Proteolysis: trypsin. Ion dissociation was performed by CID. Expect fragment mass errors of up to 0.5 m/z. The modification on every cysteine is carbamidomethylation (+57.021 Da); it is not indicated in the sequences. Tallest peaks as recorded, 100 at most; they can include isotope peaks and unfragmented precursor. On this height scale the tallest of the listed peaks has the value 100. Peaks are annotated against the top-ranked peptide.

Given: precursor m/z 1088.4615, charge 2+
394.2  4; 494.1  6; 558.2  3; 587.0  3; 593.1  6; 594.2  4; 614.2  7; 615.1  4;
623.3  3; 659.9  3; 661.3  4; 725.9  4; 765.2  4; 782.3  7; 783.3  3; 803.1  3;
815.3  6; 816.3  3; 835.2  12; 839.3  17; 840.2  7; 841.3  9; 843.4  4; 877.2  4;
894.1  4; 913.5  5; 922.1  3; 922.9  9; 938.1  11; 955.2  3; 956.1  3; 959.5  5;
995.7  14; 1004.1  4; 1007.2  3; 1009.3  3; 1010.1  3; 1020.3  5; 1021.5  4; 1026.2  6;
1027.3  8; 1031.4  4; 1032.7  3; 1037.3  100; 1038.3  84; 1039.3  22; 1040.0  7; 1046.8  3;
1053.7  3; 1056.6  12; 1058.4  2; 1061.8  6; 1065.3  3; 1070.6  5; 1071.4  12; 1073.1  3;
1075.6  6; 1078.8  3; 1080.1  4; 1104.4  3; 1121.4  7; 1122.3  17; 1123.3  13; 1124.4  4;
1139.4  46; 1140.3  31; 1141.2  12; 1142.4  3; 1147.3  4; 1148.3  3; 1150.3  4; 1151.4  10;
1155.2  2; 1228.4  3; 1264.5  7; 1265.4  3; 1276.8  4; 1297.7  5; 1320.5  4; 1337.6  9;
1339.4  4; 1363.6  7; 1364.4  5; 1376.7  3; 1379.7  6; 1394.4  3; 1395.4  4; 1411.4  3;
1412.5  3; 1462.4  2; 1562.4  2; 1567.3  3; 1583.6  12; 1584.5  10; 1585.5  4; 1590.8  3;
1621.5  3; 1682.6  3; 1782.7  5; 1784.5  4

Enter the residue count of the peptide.
Residue count: 20.

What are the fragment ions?
394.2 y3, 614.2 y5, 782.3 y7, 839.3 y8, 1037.3 y10, 1264.5 y12, 1583.6 y15, 1682.6 y16, 995.7 y18^2, 494.1 b4, 593.1 b5, 765.2 b7, 1026.2 b9, 1139.4 b10, 1337.6 b12, 1394.4 b13, 1782.7 b17, 1009.3 b9-NH3, 1121.4 b10-H2O, 1122.3 b10-NH3, 1320.5 b12-NH3, 783.3 y7 iso1, 840.2 y8 iso1, 1010.1 b9-NH3 iso1, 1038.3 y10 iso1, 1123.3 b10-NH3 iso1, 1140.3 b10 iso1, 1265.4 y12 iso1, 1584.5 y15 iso1

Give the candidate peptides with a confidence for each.
ADFCVGDM[Oxidation]NLPTGPAGYSCK (secure, 99%)

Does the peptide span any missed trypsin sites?
No, none.

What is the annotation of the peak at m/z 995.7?
The peak at m/z 995.7 is the ion y18^2, which here means the last 18 residues (FCVGDMNLPTGPAGYSCK), charge 2+.

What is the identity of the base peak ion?
Peak m/z 1037.3 -> y10: the last 10 residues (PTGPAGYSCK), charge 1+.